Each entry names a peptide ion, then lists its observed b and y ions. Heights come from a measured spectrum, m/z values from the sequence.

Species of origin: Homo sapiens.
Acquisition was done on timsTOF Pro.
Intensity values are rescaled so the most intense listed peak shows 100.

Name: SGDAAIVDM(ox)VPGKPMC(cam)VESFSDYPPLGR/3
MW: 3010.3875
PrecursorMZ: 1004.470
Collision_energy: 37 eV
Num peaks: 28
260.088 46 b3
331.125 10 b4
402.162 59 b5
515.246 31 b6
539.330 71 y5
614.314 9 b7
677.837 100 b14²⁺
702.393 25 y6
729.341 20 b8
817.420 20 y7
823.373 48 b16²⁺
876.377 21 b9
877.897 32 y15²⁺
904.452 10 y8
937.428 9 b18²⁺
941.945 51 y16²⁺
975.445 18 b10
980.944 18 b19²⁺
1018.982 55 y18²⁺
1054.479 19 b20²⁺
1138.553 21 y10
1155.508 18 b22²⁺
1199.547 51 y21²⁺
1237.040 24 b23²⁺
1249.082 10 y22²⁺
1267.595 9 y11
1305.624 22 y23²⁺
1341.142 25 y24²⁺

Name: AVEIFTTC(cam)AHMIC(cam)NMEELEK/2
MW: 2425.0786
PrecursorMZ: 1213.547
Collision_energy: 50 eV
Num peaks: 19
276.155 42 y2
300.155 28 b3
389.239 100 y3
413.239 87 b4
518.282 46 y4
560.308 21 b5
647.325 50 y5
661.356 9 b6
762.403 33 b7
778.365 26 y6
892.408 30 y7
1052.439 38 y8
1130.530 50 b10
1165.523 10 y9
1261.570 41 b11
1296.563 20 y10
1374.654 30 b12
1433.622 31 y11
1504.659 52 y12

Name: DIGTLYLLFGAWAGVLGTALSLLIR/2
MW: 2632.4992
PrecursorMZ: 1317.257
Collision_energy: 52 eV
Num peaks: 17
288.203 93 y2
401.287 100 y3
500.271 75 b5
514.371 14 y4
663.335 60 b6
714.487 15 y6
776.419 39 b7
886.572 14 y8
889.503 60 b8
943.594 36 y9
1036.571 36 b9
1056.678 15 y10
1093.593 18 b10
1155.746 17 y11
1164.630 14 b11
1212.767 15 y12
1283.805 40 y13

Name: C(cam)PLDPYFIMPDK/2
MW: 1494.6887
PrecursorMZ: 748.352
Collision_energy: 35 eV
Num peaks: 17
258.091 23 b2
262.140 11 y2
359.193 23 y3
371.175 100 b3
486.202 69 b4
490.233 52 y4
603.317 26 y5
746.318 6 b6
750.385 26 y6
893.386 5 b7
913.449 18 y7
1006.470 18 b8
1010.502 39 y8
1125.529 25 y9
1137.511 21 b9
1238.613 15 y10
1335.665 4 y11

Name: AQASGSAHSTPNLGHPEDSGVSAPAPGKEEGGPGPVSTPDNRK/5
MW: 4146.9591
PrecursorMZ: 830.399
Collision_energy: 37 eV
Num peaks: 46
200.103 23 b2
315.172 32 y5²⁺
409.212 31 y7²⁺
417.257 35 y3
502.226 6 b6
507.272 31 y9²⁺
532.284 17 y4
555.252 11 b12²⁺
573.263 23 b7
584.309 31 y11²⁺
611.794 41 b13²⁺
612.820 22 y12²⁺
629.337 56 y5
641.331 18 y13²⁺
705.852 38 y14²⁺
708.834 31 b15²⁺
710.322 11 b8
730.384 22 y6
770.374 11 y15²⁺
797.354 18 b9
817.416 52 y7
821.882 41 b17²⁺
862.932 43 y17²⁺
879.396 10 b18²⁺
898.401 13 b10
911.458 100 y18²⁺
916.485 13 y8
946.977 43 y19²⁺
951.422 26 b20²⁺
995.454 30 b11
995.503 53 y20²⁺
1000.956 28 b21²⁺
1013.537 11 y9
1031.022 26 y21²⁺
1044.473 53 b22²⁺
1070.559 6 y10
1074.538 22 y22²⁺
1079.991 11 b23²⁺
1124.072 20 y23²⁺
1152.583 13 y24²⁺
1164.036 13 b25²⁺
1196.099 17 y25²⁺
1212.562 21 b26²⁺
1279.603 5 b14
1281.655 19 y13
1416.661 5 b15

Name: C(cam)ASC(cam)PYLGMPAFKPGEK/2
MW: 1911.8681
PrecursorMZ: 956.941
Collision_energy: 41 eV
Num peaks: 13
232.075 100 b2
319.107 46 b3
333.177 35 y3
430.230 86 y4
479.138 100 b4
558.325 67 y5
705.393 54 y6
739.254 76 b6
873.483 22 y8
1040.400 57 b9
1061.545 67 y10
1174.629 33 y11
1434.745 44 y13